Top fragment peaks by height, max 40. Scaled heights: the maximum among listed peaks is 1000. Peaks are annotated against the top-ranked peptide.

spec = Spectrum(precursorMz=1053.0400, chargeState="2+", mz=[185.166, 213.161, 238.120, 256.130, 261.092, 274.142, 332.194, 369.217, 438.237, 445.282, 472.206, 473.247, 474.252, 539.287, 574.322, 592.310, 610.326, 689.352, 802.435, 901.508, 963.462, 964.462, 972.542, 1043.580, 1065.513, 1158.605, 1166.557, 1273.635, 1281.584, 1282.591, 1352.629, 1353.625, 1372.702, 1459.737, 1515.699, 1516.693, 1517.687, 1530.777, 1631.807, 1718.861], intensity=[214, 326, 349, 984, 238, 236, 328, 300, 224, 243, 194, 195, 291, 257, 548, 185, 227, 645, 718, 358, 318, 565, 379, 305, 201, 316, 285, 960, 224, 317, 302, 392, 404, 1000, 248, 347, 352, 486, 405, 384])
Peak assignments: 332.194: y3 +NAK; 445.282: y4 +L; 574.322: y5 +E; 689.352: y6 +D; 802.435: y7 +I; 901.508: y8 +V; 972.542: y9 +A; 1043.580: y10 +A; 1158.605: y11 +D; 1273.635: y12 +D; 1372.702: y13 +V; 1459.737: y14 +S; 1530.777: y15 +A; 1631.807: y16 +T; 1718.861: y17 +S; 274.142: b3 +ATT; 474.252: b5 +LS; 256.130: b3-H2O; 369.217: b4-H2O; 185.166: internal VI-CO; 213.161: internal VI; 472.206: internal DELN
Possible identities:
1) ATTLSTASVDDAAVIDELNAK, confident, 99%
PTMs: none
Formula: C88H149N23O36
Precursor error: +5.6 ppm
Matched intensity: 66%
Bonds covered: 16 of 20
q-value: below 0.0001
Stretches of unproven order: A1-T3, N19-K21

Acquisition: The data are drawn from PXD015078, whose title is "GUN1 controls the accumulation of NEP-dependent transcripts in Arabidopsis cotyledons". The sample was taken from Arabidopsis thaliana. Conditions of this sample: strain: Col-0; genotype: wild type; material: seedlings (cotyledons); treatment: lincomycin; time: 6 days after sowing; extract: soluble protein fraction. Proteolytic enzyme: trypsin. MS/MS acquired on Q Exactive.